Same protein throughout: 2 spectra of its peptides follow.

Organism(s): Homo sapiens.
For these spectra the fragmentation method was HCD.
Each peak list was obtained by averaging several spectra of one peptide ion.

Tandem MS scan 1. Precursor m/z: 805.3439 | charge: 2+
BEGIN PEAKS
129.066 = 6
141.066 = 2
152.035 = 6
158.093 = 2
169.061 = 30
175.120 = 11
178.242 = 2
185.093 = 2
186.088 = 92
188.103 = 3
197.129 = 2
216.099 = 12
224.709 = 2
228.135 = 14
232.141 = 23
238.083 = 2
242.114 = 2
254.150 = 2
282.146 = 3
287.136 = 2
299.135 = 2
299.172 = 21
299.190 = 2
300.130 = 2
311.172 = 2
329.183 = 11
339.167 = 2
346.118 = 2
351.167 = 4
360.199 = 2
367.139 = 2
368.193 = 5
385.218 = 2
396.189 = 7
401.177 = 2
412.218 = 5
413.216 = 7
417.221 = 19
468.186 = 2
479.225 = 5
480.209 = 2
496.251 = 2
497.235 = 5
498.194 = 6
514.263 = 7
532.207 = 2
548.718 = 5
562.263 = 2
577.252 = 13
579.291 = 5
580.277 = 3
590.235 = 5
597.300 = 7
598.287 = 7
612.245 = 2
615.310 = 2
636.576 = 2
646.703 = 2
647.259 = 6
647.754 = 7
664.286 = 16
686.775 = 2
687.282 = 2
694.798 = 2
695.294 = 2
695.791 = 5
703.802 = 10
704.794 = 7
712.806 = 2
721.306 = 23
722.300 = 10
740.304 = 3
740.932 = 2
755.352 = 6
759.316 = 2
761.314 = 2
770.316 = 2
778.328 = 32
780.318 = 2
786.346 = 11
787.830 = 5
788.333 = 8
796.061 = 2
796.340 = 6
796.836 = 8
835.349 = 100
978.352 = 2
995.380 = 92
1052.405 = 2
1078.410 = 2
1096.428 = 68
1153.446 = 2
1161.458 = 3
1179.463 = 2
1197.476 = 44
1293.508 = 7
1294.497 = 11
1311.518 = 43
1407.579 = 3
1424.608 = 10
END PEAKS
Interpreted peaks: y(1) +R 175.120, y(2) +G 232.141, y(3) +Q 360.199, y(4) +G 417.221, y(5) +C(+57.02) 577.252, y(6) +S 664.286, y(7) +G 721.306, y(8) +G 778.328, y(9) +G 835.349, y(10) +C(+57.02) 995.380, y(10)²⁺ 498.194, y(11) +T 1096.428, y(11)²⁺ 548.718, y(12) +T 1197.476, y(13) +N 1311.518, y(14) +L 1424.608, y(14)²⁺ 712.806, b(2) +GQ 186.088, b(3) +L 299.172, b(4) +N 413.216, b(5) +T 514.263, b(6) +T 615.310, y(6)-NH3 647.259, y(10)-NH3 978.352, y(11)-H2O 1078.410, y(12)-H2O 1179.463, y(12)-H2O²⁺ 590.235, y(13)-H2O 1293.508, y(13)-NH3 1294.497, y(13)-NH3²⁺ 647.754, y(14)-NH3 1407.579, y(14)-H2O²⁺ 703.802, b(2)-NH3 169.061, b(3)-NH3 282.146, b(4)-NH3 396.189, b(5)-H2O 496.251, b(5)-NH3 497.235, b(6)-H2O 597.300, b(6)-NH3 598.287, a(2) 158.093, a(4) 385.218, precursor-H2O²⁺ 796.340, precursor-NH3²⁺ 796.836, internal-NT-CO 188.103, internal-NT 216.099, internal-LN 228.135, internal-LNT-H2O 311.172, internal-LNT 329.183, internal-C(+57.02)GQ 346.118, y(7) M+1 722.300
Best hit: GQLNTTC(+57.02)GGGSC(+57.02)GQGR
P(correct): 0.99

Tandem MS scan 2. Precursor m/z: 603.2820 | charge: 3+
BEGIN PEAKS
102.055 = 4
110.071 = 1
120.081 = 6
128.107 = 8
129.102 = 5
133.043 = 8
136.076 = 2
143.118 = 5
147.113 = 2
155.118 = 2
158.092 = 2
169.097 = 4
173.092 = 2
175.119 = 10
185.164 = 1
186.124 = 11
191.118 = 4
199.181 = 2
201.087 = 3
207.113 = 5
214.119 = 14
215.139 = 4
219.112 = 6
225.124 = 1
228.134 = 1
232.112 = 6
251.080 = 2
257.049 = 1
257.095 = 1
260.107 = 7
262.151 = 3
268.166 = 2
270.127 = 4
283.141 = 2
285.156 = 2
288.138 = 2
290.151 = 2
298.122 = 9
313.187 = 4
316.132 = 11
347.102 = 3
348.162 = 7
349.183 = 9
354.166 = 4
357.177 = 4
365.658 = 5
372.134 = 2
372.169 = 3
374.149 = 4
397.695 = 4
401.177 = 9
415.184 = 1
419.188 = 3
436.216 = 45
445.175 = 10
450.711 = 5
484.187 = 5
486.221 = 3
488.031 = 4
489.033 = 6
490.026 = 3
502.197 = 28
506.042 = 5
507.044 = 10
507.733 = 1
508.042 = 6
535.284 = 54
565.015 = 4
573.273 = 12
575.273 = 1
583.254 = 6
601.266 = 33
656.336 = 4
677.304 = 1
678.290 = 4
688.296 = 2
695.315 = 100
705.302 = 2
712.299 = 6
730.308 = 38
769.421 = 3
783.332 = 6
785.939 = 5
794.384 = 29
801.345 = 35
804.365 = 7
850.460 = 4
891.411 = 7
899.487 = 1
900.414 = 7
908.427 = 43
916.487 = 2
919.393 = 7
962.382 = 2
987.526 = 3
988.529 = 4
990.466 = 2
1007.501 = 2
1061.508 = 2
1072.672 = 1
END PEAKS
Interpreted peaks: y(1) +R 175.119, y(2) +S 262.151, y(3) +S 349.183, y(4) +S 436.216, y(5) +V 535.284, y(6) +C(+57.02) 695.315, y(6)²⁺ 348.162, y(7) +V 794.384, y(7)²⁺ 397.695, y(8) +N 908.427, y(9) +V 1007.501, b(2) +(+42.01)-LC(+57.02) 316.132, b(3) +E 445.175, b(4) +G 502.197, b(5) +V 601.266, b(6) +E 730.308, b(7) +A 801.345, b(8) +V 900.414, y(1)-NH3 158.092, y(4)-NH3 419.188, y(6)-H2O 677.304, y(6)-NH3 678.290, y(9)-NH3 990.466, y(10)-NH3 1061.508, b(2)-H2O 298.122, b(4)-H2O 484.187, b(5)-H2O 583.254, b(6)-H2O 712.299, b(7)-H2O 783.332, a(1) 128.107, a(2) 288.138, a(5) 573.273, internal-EA-CO 173.092, internal-VN-CO 186.124, internal-EA 201.087, internal-VN 214.119, internal-VC(+57.02)-CO 232.112, internal-VC(+57.02) 260.107, internal-AVN 285.156, internal-VNV 313.187, internal-C(+57.02)EG 347.102, internal-GVEA 357.177, internal-NVC(+57.02) 374.149, internal-EGVE 415.184, imm E 102.055, imm C(cam) 133.043
Best hit: (+42.01)-LC(+57.02)EGVEAVNVC(+57.02)VSSSR
P(correct): 0.99

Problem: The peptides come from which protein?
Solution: Keratin, type II cuticular Hb3 (KRT83, P78385).

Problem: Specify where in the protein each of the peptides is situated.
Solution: LCEGVEAVNVCVSSSR (422-437), GQLNTTCGGGSCGQGR (477-492).

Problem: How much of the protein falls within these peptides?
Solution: Sequence coverage is 6% (32 of 493 residues).